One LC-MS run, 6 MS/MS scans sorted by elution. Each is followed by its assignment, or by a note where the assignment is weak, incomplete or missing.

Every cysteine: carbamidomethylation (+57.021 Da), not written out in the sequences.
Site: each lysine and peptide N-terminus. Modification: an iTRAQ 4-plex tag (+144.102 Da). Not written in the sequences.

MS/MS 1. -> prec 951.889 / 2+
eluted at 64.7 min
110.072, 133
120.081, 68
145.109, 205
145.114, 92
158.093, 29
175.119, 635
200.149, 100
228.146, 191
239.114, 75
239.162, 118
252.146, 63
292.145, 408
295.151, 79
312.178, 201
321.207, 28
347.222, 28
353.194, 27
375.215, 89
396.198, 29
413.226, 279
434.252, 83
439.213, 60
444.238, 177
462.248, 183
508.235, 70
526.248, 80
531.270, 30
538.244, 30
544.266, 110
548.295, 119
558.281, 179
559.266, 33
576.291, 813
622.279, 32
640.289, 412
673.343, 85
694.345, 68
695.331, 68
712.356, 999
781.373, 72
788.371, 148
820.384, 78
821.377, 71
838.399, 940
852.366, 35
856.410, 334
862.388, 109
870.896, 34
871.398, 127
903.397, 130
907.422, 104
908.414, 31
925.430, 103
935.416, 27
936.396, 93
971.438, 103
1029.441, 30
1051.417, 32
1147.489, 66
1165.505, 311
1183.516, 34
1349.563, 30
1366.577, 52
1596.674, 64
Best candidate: M(ox)FSNPDN(deam)GS(ph)PAMTHR - 0.90
Modified residues: oxidation on M1, deamidation on N7 and phosphorylation on S9
Ion assignments:
110.072	imm H
120.081	imm F
145.109	cleaved tag
158.093	y1-NH3
175.119	y1
239.114	int(TH)
292.145	b1
295.151	y2-NH3
312.178	y2
375.215	b2-CH4SO
396.198	y3-NH3
413.226	y3
439.213	b2
462.248	b3-CH4SO
508.235	b3-H2O
526.248	b3
538.244	int(PAMTH)
544.266	y4
576.291	b4-CH4SO
622.279	b4-H2O
640.289	b4
673.343	b5-CH4SO
694.345	y6-H2O
695.331	y6-NH3
712.356	y6
781.373	y7-H3PO4
788.371	b6-CH4SO
838.399	y8-H3PO4
852.366	b6
903.397	b7-CH4SO
1165.505	y11-H3PO4
1366.577	y13-H3PO4

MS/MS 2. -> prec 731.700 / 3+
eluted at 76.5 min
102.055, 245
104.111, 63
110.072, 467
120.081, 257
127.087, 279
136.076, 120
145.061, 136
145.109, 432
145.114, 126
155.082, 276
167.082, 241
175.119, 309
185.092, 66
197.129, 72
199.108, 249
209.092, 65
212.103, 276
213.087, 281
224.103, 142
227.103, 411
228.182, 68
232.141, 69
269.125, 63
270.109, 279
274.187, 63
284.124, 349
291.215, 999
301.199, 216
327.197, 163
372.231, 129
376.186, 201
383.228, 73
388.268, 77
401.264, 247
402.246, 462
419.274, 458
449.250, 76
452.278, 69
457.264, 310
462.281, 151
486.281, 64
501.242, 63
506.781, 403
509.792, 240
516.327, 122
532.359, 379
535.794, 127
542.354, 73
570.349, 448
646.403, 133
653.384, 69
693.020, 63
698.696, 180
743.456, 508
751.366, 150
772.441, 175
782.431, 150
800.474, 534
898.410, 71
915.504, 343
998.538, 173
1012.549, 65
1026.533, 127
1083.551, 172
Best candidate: RSS(ph)ITEPEGPN(deam)GPNIQK - 0.90
Modified residues: phosphorylation on S3 and deamidation on N11
Ion assignments:
102.055	imm E
127.087	int(GP-CO)
145.109	cleaved tag
155.082	int(GP)
185.092	int(PN(deam)-CO)
199.108	int(EP-CO)
209.092	int(EP-H2O)
212.103	int(PN)
213.087	int(PN(deam))
227.103	int(EP)
269.125	int(GPN)
270.109	int(GPN(deam))
274.187	y1-NH3
284.124	int(PEG)
291.215	y1
372.231	y5 2+
376.186	b5-H2O 2+
401.264	y2-H2O
402.246	y2-NH3
419.274	y2
449.250	b7-H3PO4 2+
457.264	b3-H3PO4
506.781	y8 2+
532.359	y3
570.349	b4-H3PO4
646.403	y4
743.456	y5
751.366	b5-H2O
800.474	y6
898.410	b6
915.504	y7
1012.549	y8
1026.533	b8-H3PO4
1083.551	b9-H3PO4

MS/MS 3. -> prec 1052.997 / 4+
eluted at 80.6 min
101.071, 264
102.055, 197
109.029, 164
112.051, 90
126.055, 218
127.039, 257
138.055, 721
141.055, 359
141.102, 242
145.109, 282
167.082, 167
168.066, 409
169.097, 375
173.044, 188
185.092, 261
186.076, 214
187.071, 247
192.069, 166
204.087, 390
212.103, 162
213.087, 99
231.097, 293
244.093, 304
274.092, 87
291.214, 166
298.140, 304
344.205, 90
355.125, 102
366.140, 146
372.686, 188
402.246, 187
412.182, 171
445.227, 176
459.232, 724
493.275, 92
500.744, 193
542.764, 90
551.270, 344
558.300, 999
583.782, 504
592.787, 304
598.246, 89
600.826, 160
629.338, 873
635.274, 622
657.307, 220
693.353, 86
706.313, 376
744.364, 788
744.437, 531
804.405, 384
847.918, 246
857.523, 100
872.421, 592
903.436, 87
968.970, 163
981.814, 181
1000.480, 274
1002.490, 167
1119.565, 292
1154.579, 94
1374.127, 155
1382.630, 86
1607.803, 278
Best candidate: QADVADQQTTELPAENGETENQSPASEEEKEAKSD selected as M+1 - 0.65 / QADVADQQTTELPAEN(deam)GETENQSPASEEEKEAKSD - 0.20
Ion assignments (top candidate):
101.071	imm Q
102.055	imm E
145.109	cleaved tag
298.140	int(PAE)
344.205	b2
412.182	int(PAEN)
445.227	int(TTEL)
459.232	b3
493.275	y3
558.300	b4
598.246	int(PAENGE)
629.338	b5
693.353	y5
744.364	b6
804.405	y12 2+
847.918	y13 2+
872.421	b7
903.436	y14-NH3 2+
968.970	y15 2+
1000.480	b8
1374.127	y23-NH3 2+
1382.630	y23 2+
1607.803	y12

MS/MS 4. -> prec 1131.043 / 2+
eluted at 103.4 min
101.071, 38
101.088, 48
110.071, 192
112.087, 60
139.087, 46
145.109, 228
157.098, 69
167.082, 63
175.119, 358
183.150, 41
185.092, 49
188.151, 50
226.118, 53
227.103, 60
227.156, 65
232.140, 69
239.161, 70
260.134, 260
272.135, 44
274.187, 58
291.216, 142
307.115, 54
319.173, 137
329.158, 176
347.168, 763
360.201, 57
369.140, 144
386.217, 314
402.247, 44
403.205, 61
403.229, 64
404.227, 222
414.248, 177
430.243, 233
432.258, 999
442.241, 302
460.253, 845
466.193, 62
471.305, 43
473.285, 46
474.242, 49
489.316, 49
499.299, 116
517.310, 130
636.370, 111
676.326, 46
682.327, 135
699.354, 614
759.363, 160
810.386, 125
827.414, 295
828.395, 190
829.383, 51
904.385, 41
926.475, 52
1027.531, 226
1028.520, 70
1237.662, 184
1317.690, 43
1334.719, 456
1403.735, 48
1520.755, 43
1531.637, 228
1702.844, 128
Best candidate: DSLPSDS(ph)PPITVQPQANNR selected as M+1 - 0.99
Modified residues: phosphorylation on S7
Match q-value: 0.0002
Ion assignments:
101.071	imm Q
112.087	imm R-NH3
145.109	cleaved tag
157.098	int(PS-CO)
167.082	int(PS-H2O)
175.119	y1
185.092	int(PS)
226.118	int(QP)
232.140	a1
260.134	b1
272.135	y2-NH3
319.173	a2
329.158	b2-H2O
347.168	b2
403.205	y3
432.258	a3
442.241	b3-H2O
460.253	b3
474.242	y4
636.370	int(PPITVQ)
682.327	y6-NH3
699.354	y6
759.363	b6
810.386	y7-NH3
827.414	y7
926.475	y8
1027.531	y9
1237.662	y11
1317.690	y12-NH3
1334.719	y12
1403.735	y13-H3PO4
1702.844	y16-H3PO4

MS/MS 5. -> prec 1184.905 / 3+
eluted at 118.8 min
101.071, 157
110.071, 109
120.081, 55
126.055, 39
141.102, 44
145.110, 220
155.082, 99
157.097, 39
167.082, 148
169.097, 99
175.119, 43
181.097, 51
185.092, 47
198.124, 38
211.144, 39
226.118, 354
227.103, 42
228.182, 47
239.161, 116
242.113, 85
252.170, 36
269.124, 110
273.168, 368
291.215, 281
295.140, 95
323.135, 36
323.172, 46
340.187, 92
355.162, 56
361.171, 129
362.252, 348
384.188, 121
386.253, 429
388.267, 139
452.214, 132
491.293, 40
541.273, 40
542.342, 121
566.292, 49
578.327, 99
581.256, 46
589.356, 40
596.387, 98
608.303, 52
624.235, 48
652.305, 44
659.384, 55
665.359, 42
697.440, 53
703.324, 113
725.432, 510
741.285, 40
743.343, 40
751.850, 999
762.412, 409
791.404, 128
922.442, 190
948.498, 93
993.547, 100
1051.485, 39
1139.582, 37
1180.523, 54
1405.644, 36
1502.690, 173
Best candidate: QLPLEPGNPTGQIS(ph)PQPAPPQEECPSSEAK selected as M+1 - 0.85 / QLPLEPGNPT(ph)GQISPQPAPPQEECPSSEAK selected as M+1 - 0.15
Modified residues: phosphorylation on S14
Ion assignments (top candidate):
101.071	imm Q
141.102	int(PA-CO)
145.110	cleaved tag
155.082	int(PG)
157.097	int(PS-CO)
167.082	int(PS-H2O)
169.097	int(PA)
185.092	int(PS)
198.124	int(PQ-CO)
211.144	int(LP)
226.118	int(PQ)
227.103	int(EP)
269.124	int(PGN)
273.168	b1
291.215	y1
323.172	int(PQP)
340.187	int(PLE)
355.162	int(PQE)
362.252	y2
384.188	int(PTGQ)
386.253	b2
452.214	int(PPQE)
491.293	y3
578.327	y4
581.256	int(PPQEE)
596.387	b4
608.303	int(PLEPGN)
665.359	y5
697.440	a5
703.324	y11 2+
725.432	b5
741.285	int(PPQEEC)
743.343	y12-NH3 2+
751.850	y12 2+
762.412	y6
922.442	y7
993.547	b8
1051.485	y8
1180.523	y9
1405.644	y11
1502.690	y12

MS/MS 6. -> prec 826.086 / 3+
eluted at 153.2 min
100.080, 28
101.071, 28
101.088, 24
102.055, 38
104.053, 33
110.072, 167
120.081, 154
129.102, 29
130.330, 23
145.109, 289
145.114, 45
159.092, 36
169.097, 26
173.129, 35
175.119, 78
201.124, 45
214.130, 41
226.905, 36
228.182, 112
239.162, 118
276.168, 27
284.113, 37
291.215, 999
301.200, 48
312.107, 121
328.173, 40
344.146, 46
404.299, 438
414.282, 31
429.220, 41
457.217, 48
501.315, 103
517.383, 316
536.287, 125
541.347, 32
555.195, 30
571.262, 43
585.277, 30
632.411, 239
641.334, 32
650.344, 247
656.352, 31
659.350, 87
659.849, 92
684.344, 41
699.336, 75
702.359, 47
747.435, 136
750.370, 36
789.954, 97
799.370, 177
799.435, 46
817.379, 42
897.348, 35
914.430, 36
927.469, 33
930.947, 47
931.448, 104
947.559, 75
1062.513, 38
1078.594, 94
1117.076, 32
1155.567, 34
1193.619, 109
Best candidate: S(ph)NENLDKIDMSLDDIIK selected as M+1 - 0.99
Modified residues: phosphorylation on S1
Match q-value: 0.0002
Ion assignments:
102.055	imm E
104.053	imm M
145.109	cleaved tag
173.129	int(SL-CO)
201.124	int(SL)
284.113	a1
291.215	y1
312.107	b1
328.173	b2-H3PO4
344.146	int(LDD)
404.299	y2
457.217	b3-H3PO4
501.315	int(LDK)
517.383	y3
536.287	b7-H3PO4 2+
555.195	b3
571.262	b4-H3PO4
585.277	b7 2+
632.411	y4
650.344	b9-H3PO4 2+
684.344	b5-H3PO4
699.336	b9 2+
747.435	y5
789.954	y11 2+
799.370	b6-H3PO4
897.348	b6
930.947	b14-H3PO4 2+
931.448	b14-H3PO4 2+ iso1
947.559	y7
1078.594	y8
1193.619	y9

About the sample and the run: Source species: Mus musculus. The sample: material: primary astrocytes; extract: singly phosphorylated peptides; fraction: 2. Enzyme: trypsin. Source instrument: Q Exactive.